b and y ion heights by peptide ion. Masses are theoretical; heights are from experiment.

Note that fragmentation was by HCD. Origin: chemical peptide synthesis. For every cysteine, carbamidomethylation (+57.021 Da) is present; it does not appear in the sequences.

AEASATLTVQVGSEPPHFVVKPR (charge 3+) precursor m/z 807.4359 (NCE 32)
175.119=6 (y1)
201.087=64 (b2)
272.124=22 (b3)
272.172=19 (y2)
359.156=9 (b4)
400.267=15 (y3)
430.193=3 (b5)
441.769=12 (y7++)
490.295=8 (y8++)
499.335=12 (y4)
531.241=5 (b6)
538.822=70 (y9++)
598.404=14 (y5)
644.325=2 (b7)
646.859=4 (y11++)
675.370=33 (y12++)
724.904=19 (y13++)
745.472=14 (y6)
788.933=22 (y14++)
838.468=18 (y15++)
882.531=5 (y7)
888.991=31 (y16++)
945.533=14 (y17++)
979.584=16 (y8)
996.057=14 (y18++)
1075.068=5 (b21++)
1075.092=5 (y20++)
1076.636=100 (y9)
1110.610=9 (y21++)
1205.679=8 (y10)
1292.711=11 (y11)
1349.732=43 (y12)
1448.801=18 (y13)
1576.859=10 (y14)
1675.928=3 (y15)

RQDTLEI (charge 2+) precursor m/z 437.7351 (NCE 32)
132.102=75 (y1)
251.124=4 (b4++)
261.145=2 (y2)
285.167=7 (b2)
400.194=46 (b3)
501.242=100 (b4)
614.326=88 (b5)
743.368=93 (b6)

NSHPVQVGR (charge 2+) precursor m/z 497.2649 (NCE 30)
175.119=5 (y1)
202.082=1 (b2)
232.140=2 (y2)
328.198=5 (y6++)
331.209=1 (y3)
332.164=3 (b6++)
339.141=14 (b3)
396.727=28 (y7++)
440.243=5 (y8++)
459.267=4 (y4)
558.336=5 (y5)
655.389=100 (y6)
762.389=1 (b7)
792.448=5 (y7)